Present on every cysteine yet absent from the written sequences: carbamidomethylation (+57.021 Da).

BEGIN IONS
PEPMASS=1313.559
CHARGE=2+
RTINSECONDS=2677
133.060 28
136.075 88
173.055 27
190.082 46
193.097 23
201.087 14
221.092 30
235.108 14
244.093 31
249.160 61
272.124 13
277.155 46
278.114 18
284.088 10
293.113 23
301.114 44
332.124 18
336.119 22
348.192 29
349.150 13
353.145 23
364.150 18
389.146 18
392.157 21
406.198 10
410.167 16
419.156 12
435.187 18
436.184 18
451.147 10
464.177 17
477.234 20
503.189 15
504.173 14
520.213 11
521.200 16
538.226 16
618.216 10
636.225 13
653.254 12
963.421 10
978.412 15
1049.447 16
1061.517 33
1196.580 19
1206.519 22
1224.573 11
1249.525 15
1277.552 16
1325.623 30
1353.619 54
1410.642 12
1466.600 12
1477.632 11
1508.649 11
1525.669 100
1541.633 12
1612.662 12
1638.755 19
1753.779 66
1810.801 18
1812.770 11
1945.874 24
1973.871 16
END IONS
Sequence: IYAEAGWNRYEGDLDGYDQGYGN
Probability correct: 99%
Not ruled out: nothing close
PTMs: none
Chemical formula: C116H156N30O41
Calculated monoisotopic mass: 2625.1044 Da
Share of listed intensity explained: 80%
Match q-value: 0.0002
Observed mass: 2625.103 Da
Specificity: one end was not made by the enzyme
Order taken from the database: I1-Y2, A5-R9
Interpreted peaks:
133.06	y1
136.08	immonium Y
173.06	y2-NH3
190.08	y2
193.10	internal GY-CO
201.09	internal AE
221.09	internal GY
235.11	internal YA
244.09	internal DQ
249.16	a2
272.12	internal AEA
277.16	b2
278.11	internal GYG
293.11	internal YE
301.11	internal DQG
336.12	y3-NH3
348.19	b3
349.15	internal QGY
353.15	y3
364.15	internal YAE
392.16	y4-H2O
410.17	y4
435.19	internal YAEA
451.15	internal DGYD
464.18	internal GYDQ
477.23	b4
521.20	y5-NH3
538.23	y5
636.23	y6-NH3
653.25	y6
1061.52	b9
1196.58	a10
1224.57	b10
1325.62	a11
1353.62	b11
1410.64	b12
1508.65	b13-NH3
1525.67	b13
1638.76	b14
1753.78	b15
1810.80	b16
1945.87	a17
1973.87	b17

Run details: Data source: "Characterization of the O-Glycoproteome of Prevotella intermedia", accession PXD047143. The sample was sourced from Prevotella intermedia ATCC 25611 = DSM 20706. The sample: strain: ATCC 25611. The sample was digested using trypsin. Recorded on Orbitrap Fusion Lumos.